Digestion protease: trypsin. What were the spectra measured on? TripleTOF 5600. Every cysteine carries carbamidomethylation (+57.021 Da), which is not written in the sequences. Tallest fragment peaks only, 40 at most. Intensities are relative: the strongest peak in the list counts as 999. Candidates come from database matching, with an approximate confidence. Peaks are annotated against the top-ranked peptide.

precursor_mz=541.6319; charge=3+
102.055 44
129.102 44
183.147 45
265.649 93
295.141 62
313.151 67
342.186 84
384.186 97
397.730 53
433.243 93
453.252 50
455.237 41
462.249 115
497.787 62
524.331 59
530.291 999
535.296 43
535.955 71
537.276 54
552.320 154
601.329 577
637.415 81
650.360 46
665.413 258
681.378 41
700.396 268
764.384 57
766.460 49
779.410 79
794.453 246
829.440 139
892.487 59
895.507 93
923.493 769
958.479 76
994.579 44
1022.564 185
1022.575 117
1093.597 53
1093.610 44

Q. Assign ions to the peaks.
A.
433.243	y4
530.291	y5
265.649	y5++
601.329	y6
700.396	y7
829.440	y8
958.479	y9
342.186	b3
552.320	b5
665.413	b6
794.453	b7
397.730	b7++
923.493	b8
462.249	b8++
1022.564	b9
1093.597	b10
129.102	y1-H2O
535.296	b5-NH3
453.252	b8-H2O++
524.331	a5
637.415	a6
766.460	a7
535.955	parent-NH3+++
295.141	internal-PSQ-H2O
313.151	internal-PSQ
384.186	internal-APSQ
681.378	internal-PLLEEV
102.055	E immonium

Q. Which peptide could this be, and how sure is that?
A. GQRPLLEEVAPSQAK
Estimated probability: 99%

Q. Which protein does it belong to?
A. IQ domain-containing protein N (A0A8D0XMN2), residues 3426 to 3440 (not unique: other genes encoding it, 10).

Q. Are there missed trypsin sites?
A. No missed sites.